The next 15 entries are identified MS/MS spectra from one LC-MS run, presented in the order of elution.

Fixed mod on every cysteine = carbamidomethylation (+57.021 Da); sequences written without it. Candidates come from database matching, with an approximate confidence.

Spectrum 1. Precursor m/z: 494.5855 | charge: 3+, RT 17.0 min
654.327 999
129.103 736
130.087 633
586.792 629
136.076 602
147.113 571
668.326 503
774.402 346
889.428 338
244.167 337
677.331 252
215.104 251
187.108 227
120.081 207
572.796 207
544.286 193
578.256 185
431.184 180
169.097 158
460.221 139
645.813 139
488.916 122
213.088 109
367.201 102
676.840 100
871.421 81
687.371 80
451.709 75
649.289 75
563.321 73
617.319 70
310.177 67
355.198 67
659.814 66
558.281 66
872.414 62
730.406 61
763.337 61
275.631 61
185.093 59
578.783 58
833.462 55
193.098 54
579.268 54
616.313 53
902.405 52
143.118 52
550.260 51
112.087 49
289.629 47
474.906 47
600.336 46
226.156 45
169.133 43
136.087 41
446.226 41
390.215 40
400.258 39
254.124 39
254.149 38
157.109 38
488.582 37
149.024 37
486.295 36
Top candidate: RCNFANRPVGYK
Probability correct: 99%
Explained peaks: 147.113 = y1, 310.177 = y2, 367.201 = y3, 563.321 = y5, 833.462 = y7, 431.184 = b3, 578.256 = b4, 289.629 = b4++, 649.289 = b5, 763.337 = b6, 460.221 = b7++, 558.281 = b9++, 586.792 = b10++, 668.326 = b11++, 129.103 = y1-H2O, 130.087 = y1-NH3, 902.405 = b7-NH3, 451.709 = b7-NH3++, 659.814 = b11-NH3++, 550.260 = a4, 488.582 = precursor-H2O+++, 488.916 = precursor-NH3+++, 254.149 = PVG internal, 112.087 = imm(R-NH3), 120.081 = imm(F), 136.076 = imm(Y)

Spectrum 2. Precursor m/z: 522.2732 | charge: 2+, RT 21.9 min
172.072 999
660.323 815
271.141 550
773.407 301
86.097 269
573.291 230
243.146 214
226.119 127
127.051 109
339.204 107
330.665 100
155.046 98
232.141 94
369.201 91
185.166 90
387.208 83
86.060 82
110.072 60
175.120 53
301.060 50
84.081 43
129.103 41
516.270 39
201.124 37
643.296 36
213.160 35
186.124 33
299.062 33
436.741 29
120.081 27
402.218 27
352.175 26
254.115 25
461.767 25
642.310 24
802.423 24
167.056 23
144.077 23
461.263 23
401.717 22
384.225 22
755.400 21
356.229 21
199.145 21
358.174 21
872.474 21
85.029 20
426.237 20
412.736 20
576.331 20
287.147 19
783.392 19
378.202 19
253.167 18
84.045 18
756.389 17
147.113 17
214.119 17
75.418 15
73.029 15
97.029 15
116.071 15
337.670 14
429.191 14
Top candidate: GNVISGFHGR
Probability correct: 99%
Explained peaks: 175.120 = y1, 232.141 = y2, 369.201 = y3, 516.270 = y4, 573.291 = y5, 287.147 = y5++, 660.323 = y6, 330.665 = y6++, 773.407 = y7, 387.208 = y7++, 872.474 = y8, 436.741 = y8++, 172.072 = b2, 271.141 = b3, 384.225 = b4, 352.175 = y3-NH3, 642.310 = y6-H2O, 643.296 = y6-NH3, 755.400 = y7-H2O, 378.202 = y7-H2O++, 155.046 = b2-NH3, 254.115 = b3-NH3, 144.077 = a2, 243.146 = a3, 356.229 = a4, 185.166 = VI-CO internal, 186.124 = NV-CO internal, 201.124 = IS internal, 213.160 = VI internal, 214.119 = NV internal, 429.191 = SGFH internal, 86.097 = imm(L/I), 110.072 = imm(H), 120.081 = imm(F)

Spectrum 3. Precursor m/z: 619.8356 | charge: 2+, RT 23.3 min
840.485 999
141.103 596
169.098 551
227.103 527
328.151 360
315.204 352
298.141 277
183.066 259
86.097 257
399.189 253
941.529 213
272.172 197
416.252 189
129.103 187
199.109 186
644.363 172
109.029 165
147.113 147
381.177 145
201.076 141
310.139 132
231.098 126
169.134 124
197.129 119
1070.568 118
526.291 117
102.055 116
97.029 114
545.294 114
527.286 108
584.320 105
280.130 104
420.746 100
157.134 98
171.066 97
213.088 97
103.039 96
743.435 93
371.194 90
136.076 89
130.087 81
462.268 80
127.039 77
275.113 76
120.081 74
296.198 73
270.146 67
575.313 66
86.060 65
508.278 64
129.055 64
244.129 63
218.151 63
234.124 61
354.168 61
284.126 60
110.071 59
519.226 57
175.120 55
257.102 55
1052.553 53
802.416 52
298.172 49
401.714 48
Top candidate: APETPVVETPAK
Probability correct: 99%
Explained peaks: 147.113 = y1, 218.151 = y2, 315.204 = y3, 416.252 = y4, 545.294 = y5, 644.363 = y6, 743.435 = y7, 840.485 = y8, 420.746 = y8++, 941.529 = y9, 1070.568 = y10, 584.320 = y11++, 169.098 = b2, 298.141 = b3, 399.189 = b4, 129.103 = y1-H2O, 130.087 = y1-NH3, 527.286 = y5-H2O, 462.268 = y9-H2O++, 575.313 = y11-H2O++, 280.130 = b3-H2O, 381.177 = b4-H2O, 141.103 = a2, 270.146 = a3, 371.194 = a4, 169.134 = PV-CO internal, 197.129 = PV internal, 199.109 = TP internal, 213.088 = ET-H2O internal, 227.103 = PE internal, 231.098 = ET internal, 296.198 = PVV internal, 310.139 = PET-H2O internal, 328.151 = PET internal, 526.291 = PVVET internal, 102.055 = imm(E)

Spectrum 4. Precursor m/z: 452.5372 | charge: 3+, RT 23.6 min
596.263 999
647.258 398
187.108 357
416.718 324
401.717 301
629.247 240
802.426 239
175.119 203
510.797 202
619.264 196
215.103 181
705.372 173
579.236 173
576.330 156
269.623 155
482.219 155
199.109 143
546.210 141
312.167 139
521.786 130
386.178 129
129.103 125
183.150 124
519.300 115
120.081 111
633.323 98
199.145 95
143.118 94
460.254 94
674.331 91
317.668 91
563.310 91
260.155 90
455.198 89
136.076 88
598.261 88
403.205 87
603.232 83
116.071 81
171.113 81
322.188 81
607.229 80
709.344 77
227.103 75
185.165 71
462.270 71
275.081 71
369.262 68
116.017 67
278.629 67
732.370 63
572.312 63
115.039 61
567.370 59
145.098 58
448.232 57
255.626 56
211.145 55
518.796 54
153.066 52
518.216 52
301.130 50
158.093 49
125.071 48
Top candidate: DRGGCTINCFR
Probability correct: 99%
Explained peaks: 175.119 = y1, 322.188 = y2, 482.219 = y3, 596.263 = y4, 709.344 = y5, 386.178 = b4, 546.210 = b5, 647.258 = b6, 158.093 = y1-NH3, 579.236 = y4-NH3, 629.247 = b6-H2O, 518.216 = a5, 619.264 = a6, 275.081 = GGC internal, 120.081 = imm(F)

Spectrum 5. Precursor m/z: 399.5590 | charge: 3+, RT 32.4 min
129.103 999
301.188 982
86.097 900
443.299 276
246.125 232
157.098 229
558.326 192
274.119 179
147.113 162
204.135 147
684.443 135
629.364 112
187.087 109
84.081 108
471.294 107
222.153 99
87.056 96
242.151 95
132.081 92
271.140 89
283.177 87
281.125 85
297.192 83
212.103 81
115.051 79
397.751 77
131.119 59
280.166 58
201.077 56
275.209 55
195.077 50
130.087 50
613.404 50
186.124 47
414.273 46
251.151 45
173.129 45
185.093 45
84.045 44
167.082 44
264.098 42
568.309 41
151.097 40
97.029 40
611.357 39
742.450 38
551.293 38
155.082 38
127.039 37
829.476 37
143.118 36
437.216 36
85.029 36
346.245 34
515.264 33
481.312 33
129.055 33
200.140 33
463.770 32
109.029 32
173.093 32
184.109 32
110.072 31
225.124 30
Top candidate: GVNPSLASGLPGK
Probability correct: 99%
Explained peaks: 147.113 = y1, 204.135 = y2, 301.188 = y3, 151.097 = y3++, 414.273 = y4, 471.294 = y5, 558.326 = y6, 629.364 = y7, 742.450 = y8, 829.476 = y9, 463.770 = y10++, 157.098 = b2, 271.140 = b3, 568.309 = b6, 130.087 = y1-NH3, 186.124 = y2-H2O, 283.177 = y3-H2O, 611.357 = y7-H2O, 437.216 = b5-H2O, 129.103 = a2, 155.082 = PG internal, 167.082 = PS-H2O internal, 184.109 = NP-CO internal, 185.093 = PS internal, 212.103 = NP internal, 84.081 = imm(K-NH3), 86.097 = imm(L/I), 87.056 = imm(N)

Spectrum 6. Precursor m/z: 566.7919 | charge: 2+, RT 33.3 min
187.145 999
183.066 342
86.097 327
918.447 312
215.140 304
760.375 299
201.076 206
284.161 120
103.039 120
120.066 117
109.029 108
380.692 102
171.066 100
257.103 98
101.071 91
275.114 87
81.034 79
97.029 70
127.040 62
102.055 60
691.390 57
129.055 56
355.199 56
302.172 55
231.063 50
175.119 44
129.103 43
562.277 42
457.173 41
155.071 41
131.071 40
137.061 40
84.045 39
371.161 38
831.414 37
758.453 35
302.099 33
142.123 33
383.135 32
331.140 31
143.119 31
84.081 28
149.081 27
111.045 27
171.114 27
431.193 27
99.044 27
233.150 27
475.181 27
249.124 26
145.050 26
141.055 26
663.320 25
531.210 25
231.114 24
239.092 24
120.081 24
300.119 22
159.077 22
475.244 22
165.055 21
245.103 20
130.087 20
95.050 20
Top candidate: TISAPTSWGGR
Probability correct: 99%
Explained peaks: 175.119 = y1, 475.244 = y4, 562.277 = y5, 663.320 = y6, 760.375 = y7, 380.692 = y7++, 831.414 = y8, 918.447 = y9, 215.140 = b2, 302.172 = b3, 284.161 = b3-H2O, 355.199 = b4-H2O, 187.145 = a2, 159.077 = SA internal, 331.140 = SWG internal, 86.097 = imm(L/I)

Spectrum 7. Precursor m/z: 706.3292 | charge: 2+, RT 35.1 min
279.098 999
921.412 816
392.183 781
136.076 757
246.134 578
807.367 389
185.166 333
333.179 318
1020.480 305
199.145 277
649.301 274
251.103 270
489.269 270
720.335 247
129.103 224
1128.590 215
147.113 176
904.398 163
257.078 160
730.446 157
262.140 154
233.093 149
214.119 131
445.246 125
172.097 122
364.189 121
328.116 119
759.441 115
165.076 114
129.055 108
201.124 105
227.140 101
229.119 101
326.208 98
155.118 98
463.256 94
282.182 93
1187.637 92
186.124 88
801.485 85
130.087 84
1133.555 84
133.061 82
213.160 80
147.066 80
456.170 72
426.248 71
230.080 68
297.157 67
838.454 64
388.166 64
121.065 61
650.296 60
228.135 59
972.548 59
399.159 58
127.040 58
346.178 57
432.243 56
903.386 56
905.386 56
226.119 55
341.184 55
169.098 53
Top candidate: YDLVNSACGVADK
Probability correct: 99%
Explained peaks: 147.113 = y1, 262.140 = y2, 333.179 = y3, 432.243 = y4, 489.269 = y5, 649.301 = y6, 720.335 = y7, 807.367 = y8, 921.412 = y9, 1020.480 = y10, 1133.555 = y11, 279.098 = b2, 392.183 = b3, 129.103 = y1-H2O, 130.087 = y1-NH3, 905.386 = b8-H2O, 251.103 = a2, 364.189 = a3, 185.166 = LV-CO internal, 186.124 = VN-CO internal, 201.124 = DL-CO internal, 213.160 = LV internal, 214.119 = VN internal, 228.135 = GVA internal, 229.119 = DL internal, 388.166 = ACGV internal, 136.076 = imm(Y)

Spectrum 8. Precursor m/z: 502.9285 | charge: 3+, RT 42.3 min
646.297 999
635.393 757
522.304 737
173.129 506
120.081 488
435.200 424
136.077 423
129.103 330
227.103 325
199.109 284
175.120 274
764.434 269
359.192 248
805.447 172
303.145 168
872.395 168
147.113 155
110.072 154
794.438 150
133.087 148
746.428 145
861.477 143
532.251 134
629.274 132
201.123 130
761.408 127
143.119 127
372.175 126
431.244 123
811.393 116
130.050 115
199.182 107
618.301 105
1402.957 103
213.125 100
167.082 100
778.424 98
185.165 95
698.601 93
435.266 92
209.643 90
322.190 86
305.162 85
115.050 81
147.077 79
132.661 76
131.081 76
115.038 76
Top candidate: YRDPNPEISLFR
Probability correct: 99%
Explained peaks: 175.120 = y1, 322.190 = y2, 435.266 = y3, 522.304 = y4, 635.393 = y5, 764.434 = y6, 861.477 = y7, 431.244 = y7++, 435.200 = b3, 532.251 = b4, 646.297 = b5, 372.175 = b6++, 872.395 = b7, 305.162 = y2-NH3, 746.428 = y6-H2O, 303.145 = b2-NH3, 629.274 = b5-NH3, 618.301 = a5, 173.129 = IS-CO internal, 199.109 = PE-CO internal, 201.123 = IS internal, 227.103 = PE internal, 120.081 = imm(F), 136.077 = imm(Y)

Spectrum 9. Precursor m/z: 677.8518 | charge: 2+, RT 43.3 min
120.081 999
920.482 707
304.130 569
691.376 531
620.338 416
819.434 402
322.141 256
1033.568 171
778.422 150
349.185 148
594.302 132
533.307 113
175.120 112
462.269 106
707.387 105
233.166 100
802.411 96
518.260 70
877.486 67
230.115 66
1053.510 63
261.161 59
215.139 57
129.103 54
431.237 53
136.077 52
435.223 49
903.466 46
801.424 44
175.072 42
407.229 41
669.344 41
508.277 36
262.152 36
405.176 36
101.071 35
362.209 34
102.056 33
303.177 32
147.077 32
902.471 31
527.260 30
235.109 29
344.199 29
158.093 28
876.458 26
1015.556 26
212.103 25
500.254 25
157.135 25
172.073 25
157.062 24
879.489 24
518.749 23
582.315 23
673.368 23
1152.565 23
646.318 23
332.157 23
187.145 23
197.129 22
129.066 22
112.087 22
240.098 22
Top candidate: SSFLTQASALSSR
Probability correct: 99%
Explained peaks: 175.120 = y1, 262.152 = y2, 349.185 = y3, 462.269 = y4, 533.307 = y5, 620.338 = y6, 691.376 = y7, 819.434 = y8, 920.482 = y9, 1033.568 = y10, 175.072 = b2, 322.141 = b3, 435.223 = b4, 158.093 = y1-NH3, 332.157 = y3-NH3, 673.368 = y7-H2O, 801.424 = y8-H2O, 802.411 = y8-NH3, 902.471 = y9-H2O, 1015.556 = y10-H2O, 508.277 = y10-H2O++, 157.062 = b2-H2O, 304.130 = b3-H2O, 518.260 = b5-H2O, 646.318 = b6-H2O, 147.077 = a2, 407.229 = a4, 669.344 = precursor-NH3++, 187.145 = LT-CO internal, 197.129 = LT-H2O internal, 212.103 = TQ-H2O internal, 215.139 = LT internal, 230.115 = TQ internal, 233.166 = FL-CO internal, 235.109 = SF internal, 261.161 = FL internal, 344.199 = FLT-H2O internal, 362.209 = FLT internal, 101.071 = imm(Q), 112.087 = imm(R-NH3), 120.081 = imm(F)
Another precursor seems to contribute: NGNNLRPASEVVALYQQR/3 at m/z 677.02, with 172.073 = b2, 303.177 = y2, 431.237 = y3, 594.302 = y4, 707.387 = y5, 778.422 = y6, 877.486 = y7, 1053.510 = b10

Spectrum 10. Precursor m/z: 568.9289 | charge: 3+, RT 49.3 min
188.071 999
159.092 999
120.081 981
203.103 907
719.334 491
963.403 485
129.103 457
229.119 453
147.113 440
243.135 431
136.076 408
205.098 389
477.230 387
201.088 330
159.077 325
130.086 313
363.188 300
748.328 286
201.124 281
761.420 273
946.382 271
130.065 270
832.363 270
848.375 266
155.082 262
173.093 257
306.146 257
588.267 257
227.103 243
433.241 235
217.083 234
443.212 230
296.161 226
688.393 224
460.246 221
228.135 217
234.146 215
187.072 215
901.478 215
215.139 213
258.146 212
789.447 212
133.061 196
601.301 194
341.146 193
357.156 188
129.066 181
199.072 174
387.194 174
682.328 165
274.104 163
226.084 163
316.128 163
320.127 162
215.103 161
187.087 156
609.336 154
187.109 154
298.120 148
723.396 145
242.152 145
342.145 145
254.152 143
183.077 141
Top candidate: EALEWLDENQNSEK
Probability correct: 99%
Explained peaks: 147.113 = y1, 363.188 = y3, 477.230 = y4, 719.334 = y6, 848.375 = y7, 963.403 = y8, 201.088 = b2, 443.212 = b4, 129.103 = y1-H2O, 130.086 = y1-NH3, 258.146 = y2-H2O, 588.267 = y5-NH3, 946.382 = y8-NH3, 183.077 = b2-H2O, 296.161 = b3-H2O, 173.093 = a2, 159.092 = imm(W)

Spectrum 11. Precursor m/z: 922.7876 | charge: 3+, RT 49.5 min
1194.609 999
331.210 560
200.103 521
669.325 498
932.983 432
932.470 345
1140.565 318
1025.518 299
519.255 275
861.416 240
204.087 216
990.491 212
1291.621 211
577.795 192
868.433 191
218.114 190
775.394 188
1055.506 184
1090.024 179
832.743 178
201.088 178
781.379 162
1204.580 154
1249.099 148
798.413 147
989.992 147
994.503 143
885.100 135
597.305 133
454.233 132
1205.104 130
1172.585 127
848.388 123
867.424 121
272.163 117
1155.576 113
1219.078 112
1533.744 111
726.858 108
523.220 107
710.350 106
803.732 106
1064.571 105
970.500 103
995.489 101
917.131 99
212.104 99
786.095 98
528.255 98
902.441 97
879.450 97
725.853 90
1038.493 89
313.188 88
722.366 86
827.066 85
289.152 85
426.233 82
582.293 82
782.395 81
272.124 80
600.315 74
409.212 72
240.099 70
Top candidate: LASSQTEADKWVQENVQSYRDGVR
Probability correct: 99%
Explained peaks: 331.210 = y3, 597.305 = y10++, 725.853 = y12++, 775.394 = y13++, 868.433 = y14++, 932.470 = y15++, 989.992 = y16++, 1025.518 = y17++, 1090.024 = y18++, 1140.565 = y19++, 1204.580 = y20++, 1291.621 = y22++, 861.416 = y22+++, 885.100 = y23+++, 272.163 = b3, 272.124 = DGV internal, 990.491 = y16++ iso1

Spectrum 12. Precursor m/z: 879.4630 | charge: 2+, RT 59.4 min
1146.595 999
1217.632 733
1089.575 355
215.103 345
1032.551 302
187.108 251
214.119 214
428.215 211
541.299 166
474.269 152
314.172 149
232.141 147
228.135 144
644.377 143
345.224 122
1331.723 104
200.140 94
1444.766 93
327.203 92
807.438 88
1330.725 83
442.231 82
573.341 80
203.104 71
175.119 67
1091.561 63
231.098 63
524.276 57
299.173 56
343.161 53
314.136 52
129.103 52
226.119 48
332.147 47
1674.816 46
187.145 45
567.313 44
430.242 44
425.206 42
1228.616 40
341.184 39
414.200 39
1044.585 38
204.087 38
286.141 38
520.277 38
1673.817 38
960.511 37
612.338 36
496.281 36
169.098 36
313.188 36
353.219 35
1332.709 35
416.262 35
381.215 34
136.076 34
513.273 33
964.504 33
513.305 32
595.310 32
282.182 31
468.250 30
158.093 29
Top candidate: DVVNLAGGPQYAVELGR
Probability correct: 99%
Explained peaks: 175.119 = y1, 232.141 = y2, 345.224 = y3, 474.269 = y4, 573.341 = y5, 644.377 = y6, 807.438 = y7, 468.250 = y8++, 1032.551 = y9, 1089.575 = y10, 1146.595 = y11, 1217.632 = y12, 1330.725 = y13, 1444.766 = y14, 215.103 = b2, 314.172 = b3, 428.215 = b4, 541.299 = b5, 612.338 = b6, 158.093 = y1-NH3, 524.276 = b5-NH3, 595.310 = b6-NH3, 187.108 = a2, 513.305 = a5, 200.140 = NL-CO internal, 214.119 = VN internal, 226.119 = PQ internal, 228.135 = NL internal, 299.173 = NLA internal, 313.188 = VVN internal, 327.203 = VNL internal, 136.076 = imm(Y), 1331.723 = y13 iso1

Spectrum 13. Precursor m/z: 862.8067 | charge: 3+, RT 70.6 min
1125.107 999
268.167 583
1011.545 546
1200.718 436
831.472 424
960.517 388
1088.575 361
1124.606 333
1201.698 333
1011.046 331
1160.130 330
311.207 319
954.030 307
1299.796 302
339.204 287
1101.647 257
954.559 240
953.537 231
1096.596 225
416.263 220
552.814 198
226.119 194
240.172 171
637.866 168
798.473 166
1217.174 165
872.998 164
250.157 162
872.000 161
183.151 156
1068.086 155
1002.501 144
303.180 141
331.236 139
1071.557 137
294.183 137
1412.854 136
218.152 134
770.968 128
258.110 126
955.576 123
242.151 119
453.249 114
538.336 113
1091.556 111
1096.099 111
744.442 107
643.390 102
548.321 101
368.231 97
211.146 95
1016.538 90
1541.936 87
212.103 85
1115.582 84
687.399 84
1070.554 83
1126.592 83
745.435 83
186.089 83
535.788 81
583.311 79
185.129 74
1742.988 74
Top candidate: GPLAGGIDYSDQLVVFRPQLELAK
Probability correct: 99%
Explained peaks: 218.152 = y2, 331.236 = y3, 798.473 = y7, 1101.647 = y9, 1200.718 = y10, 1299.796 = y11, 1412.854 = y12, 770.968 = y13++, 1742.988 = y15, 872.000 = y15++, 953.537 = y16++, 1011.046 = y17++, 1096.099 = y19++, 1124.606 = y20++, 1160.130 = y21++, 268.167 = b3, 339.204 = b4, 453.249 = b6, 250.157 = b3-H2O, 548.321 = b7-H2O, 240.172 = a3, 311.207 = a4, 186.089 = AGG internal, 242.151 = LAG internal, 954.030 = y16++ iso1, 1011.545 = y17++ iso1, 1096.596 = y19++ iso1

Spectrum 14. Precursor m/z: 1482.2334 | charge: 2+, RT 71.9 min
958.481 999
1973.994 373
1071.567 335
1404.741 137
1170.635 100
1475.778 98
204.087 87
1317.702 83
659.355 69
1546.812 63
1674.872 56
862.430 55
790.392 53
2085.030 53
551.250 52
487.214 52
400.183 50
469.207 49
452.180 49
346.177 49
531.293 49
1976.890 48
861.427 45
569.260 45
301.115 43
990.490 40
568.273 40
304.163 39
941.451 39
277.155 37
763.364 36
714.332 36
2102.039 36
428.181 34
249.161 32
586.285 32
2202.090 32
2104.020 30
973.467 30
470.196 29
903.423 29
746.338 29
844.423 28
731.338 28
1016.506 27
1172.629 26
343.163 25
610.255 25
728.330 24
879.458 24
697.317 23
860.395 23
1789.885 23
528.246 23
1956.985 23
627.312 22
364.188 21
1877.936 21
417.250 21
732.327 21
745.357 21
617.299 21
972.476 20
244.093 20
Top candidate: YISVGNEVQPSDQAASFVLPAMQNIER
Probability correct: 99%
Explained peaks: 304.163 = y2, 417.250 = y3, 531.293 = y4, 659.355 = y5, 790.392 = y6, 861.427 = y7, 958.481 = y8, 1071.567 = y9, 1170.635 = y10, 1317.702 = y11, 1404.741 = y12, 1475.778 = y13, 1546.812 = y14, 1674.872 = y15, 1789.885 = y16, 1973.994 = y18, 2102.039 = y19, 277.155 = b2, 364.188 = b3, 763.364 = b7, 862.430 = b8, 990.490 = b9, 941.451 = y8-NH3, 346.177 = b3-H2O, 617.299 = b6-NH3, 745.357 = b7-H2O, 746.338 = b7-NH3, 844.423 = b8-H2O, 972.476 = b9-H2O, 973.467 = b9-NH3, 2085.030 = b20-H2O, 249.161 = a2, 244.093 = NE internal, 301.115 = GNE internal, 343.163 = NEV internal, 400.183 = VGNE internal, 428.181 = QPSD internal

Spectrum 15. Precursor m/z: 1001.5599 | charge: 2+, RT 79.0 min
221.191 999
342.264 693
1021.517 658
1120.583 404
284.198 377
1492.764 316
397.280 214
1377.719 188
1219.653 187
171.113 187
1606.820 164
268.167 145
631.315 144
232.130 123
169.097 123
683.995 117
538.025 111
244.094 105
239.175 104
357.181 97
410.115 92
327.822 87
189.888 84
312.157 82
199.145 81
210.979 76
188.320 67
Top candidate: AVIILDGTVVPEIFICSR
Probability correct: 90%
Explained peaks: 1021.517 = y8, 1120.583 = y9, 1219.653 = y10, 1377.719 = y12, 1492.764 = y13, 171.113 = b2, 284.198 = b3, 397.280 = b4, 199.145 = VV internal

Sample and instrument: Conditions of this sample: organism: Arabidopsis thaliana; strain: Columbia; material: submerged culture medium; genotype: wild type; medium: B5 liquid medium with 1% sucrose; extract: Lys-C/trypsin digest. Proteins were subjected to digestion with trypsin. Instrument: Q Exactive (fragmentation by HCD).